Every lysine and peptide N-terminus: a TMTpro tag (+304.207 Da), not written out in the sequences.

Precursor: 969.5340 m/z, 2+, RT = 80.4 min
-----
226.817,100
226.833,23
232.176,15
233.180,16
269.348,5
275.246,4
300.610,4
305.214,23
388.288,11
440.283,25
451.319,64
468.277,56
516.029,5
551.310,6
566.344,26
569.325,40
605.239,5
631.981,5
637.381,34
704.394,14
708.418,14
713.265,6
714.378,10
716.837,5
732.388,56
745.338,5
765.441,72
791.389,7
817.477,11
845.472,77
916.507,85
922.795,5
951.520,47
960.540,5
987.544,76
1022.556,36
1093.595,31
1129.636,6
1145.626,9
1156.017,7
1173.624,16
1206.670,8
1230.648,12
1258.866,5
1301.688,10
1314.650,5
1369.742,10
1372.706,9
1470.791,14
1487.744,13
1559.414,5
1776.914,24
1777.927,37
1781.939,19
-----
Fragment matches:
| m/z | ion |
|---|---|
| 451.319 | y1 |
| 566.344 | y2 |
| 637.381 | y3 |
| 708.418 | y4 |
| 765.441 | y5 |
| 951.520 | y6 |
| 1022.556 | y7 |
| 1093.595 | y8 |
| 1206.670 | y9 |
| 1369.742 | y10 |
| 1470.791 | y11 |
| 468.277 | b1 |
| 569.325 | b2 |
| 732.388 | b3 |
| 845.472 | b4 |
| 916.507 | b5 |
| 987.544 | b6 |
| 1173.624 | b7 |
| 1230.648 | b8 |
| 1301.688 | b9 |
| 1487.744 | b11 |
| 551.310 | b2-H2O |
| 714.378 | b3-H2O |
| 440.283 | a1 |
| 704.394 | a3 |
| 817.477 | a4 |
| 1145.626 | a7 |
| 305.214 | whole tag |
Best candidate: YTYLAAWGAADK
How sure: near certain, 99%
Modified residues: only the fixed ones
Elemental formula: C79[13C]14H138N16[15N]4O24
Theoretical neutral mass: 1937.0544 Da
Explained intensity: 72%
Bonds covered: 11 of 11
Order not fixed by the main ion series: none

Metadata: Peptides were produced with trypsin as the protease. Acquired on Orbitrap Fusion Lumos.